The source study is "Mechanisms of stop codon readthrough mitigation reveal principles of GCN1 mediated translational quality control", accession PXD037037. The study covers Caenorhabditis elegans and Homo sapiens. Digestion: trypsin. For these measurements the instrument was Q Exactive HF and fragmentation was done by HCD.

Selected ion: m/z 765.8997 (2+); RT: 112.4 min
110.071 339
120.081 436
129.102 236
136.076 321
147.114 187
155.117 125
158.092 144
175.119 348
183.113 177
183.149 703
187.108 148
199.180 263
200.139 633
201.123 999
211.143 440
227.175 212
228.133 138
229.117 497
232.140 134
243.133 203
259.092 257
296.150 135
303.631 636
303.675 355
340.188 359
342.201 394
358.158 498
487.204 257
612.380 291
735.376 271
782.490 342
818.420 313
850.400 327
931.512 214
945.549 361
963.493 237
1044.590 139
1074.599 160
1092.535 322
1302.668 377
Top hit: DIEEIIDELK[+58.0055]AGK
Confidence: 70%
Other candidates: none of these (prob. 30%)
Peak assignments: 129.102 = y1-H2O+, 147.114 = y1+, 187.108 = y2-NH3+, 201.123 = a2+, 229.117 = b2+, 342.201 = IID internal, 358.158 = b3+, 487.204 = b4+, 818.420 = y7+, 931.512 = y8+, 1044.590 = y9+, 1302.668 = y11+